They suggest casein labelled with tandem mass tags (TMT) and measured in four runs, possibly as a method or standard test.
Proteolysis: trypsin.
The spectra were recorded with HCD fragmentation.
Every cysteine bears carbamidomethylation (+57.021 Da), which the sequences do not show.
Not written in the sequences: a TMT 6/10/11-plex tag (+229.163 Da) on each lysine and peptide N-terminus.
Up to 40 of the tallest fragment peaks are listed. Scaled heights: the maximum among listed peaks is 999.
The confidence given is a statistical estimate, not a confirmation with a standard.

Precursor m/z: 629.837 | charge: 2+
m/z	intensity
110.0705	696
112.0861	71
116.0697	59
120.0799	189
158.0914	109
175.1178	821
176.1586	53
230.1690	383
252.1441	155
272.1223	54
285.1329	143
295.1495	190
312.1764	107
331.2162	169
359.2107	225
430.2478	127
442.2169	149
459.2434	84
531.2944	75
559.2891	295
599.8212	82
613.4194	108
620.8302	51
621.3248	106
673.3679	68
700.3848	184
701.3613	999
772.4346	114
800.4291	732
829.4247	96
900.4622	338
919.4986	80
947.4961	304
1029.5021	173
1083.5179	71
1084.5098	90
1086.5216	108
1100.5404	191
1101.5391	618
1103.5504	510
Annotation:
mz,ion
175.1178,y1
312.1764,y2
459.2434,y3
700.3848,y6
829.4247,y7
900.4622,y8
359.2107,b1
430.2478,b2
559.2891,b3
701.3613,b5
800.4291,b6
947.4961,b7
158.0914,y1-NH3
295.1495,y2-NH3
442.2169,y3-NH3
331.2162,a1
531.2944,a3
673.3679,a5
772.4346,a6
919.4986,a7
620.8302,precursor-H2O++
621.3248,precursor-NH3++
272.1223,int(AEA)
285.1329,int(FH)
110.0705,imm. H
112.0861,imm. R-NH3
120.0799,imm. F
230.1690,whole tag
First choice: EAEAAVFHR [99%]
Formula: C53[13C]4H88N15[15N]O16
Calculated monoisotopic mass: 1257.6669 Da
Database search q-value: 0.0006
Observed mass: 1257.659 Da
Order not shown by the fragments: none